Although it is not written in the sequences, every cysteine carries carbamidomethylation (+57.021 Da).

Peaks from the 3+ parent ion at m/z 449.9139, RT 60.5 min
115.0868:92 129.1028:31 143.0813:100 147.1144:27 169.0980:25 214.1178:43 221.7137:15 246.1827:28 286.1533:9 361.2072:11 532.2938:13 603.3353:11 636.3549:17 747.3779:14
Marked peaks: 147.1144 -> y1, 246.1827 -> y2, 361.2072 -> y3, 532.2938 -> y10^2, 603.3353 -> y12^2, 143.0813 -> b2, 214.1178 -> b3, 129.1028 -> y1-18, 115.0868 -> a2
Top hit: AAAAAAGDIFKDVK (90%)
Modifications: none
Molecular formula: C60H98N16O19
Calculated monoisotopic mass: 1346.7194 Da
Mass error: +0.3 ppm
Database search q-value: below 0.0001
Observed mass: 1346.720 Da
Order not fixed by the main ion series: A5-K11

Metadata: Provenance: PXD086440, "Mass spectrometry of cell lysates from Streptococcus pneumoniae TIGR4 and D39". The study's record names Streptococcus pneumoniae TIGR4 and Streptococcus pneumoniae D39. Enzyme used for proteolysis: trypsin. Acquisition instrument: Q Exactive HF.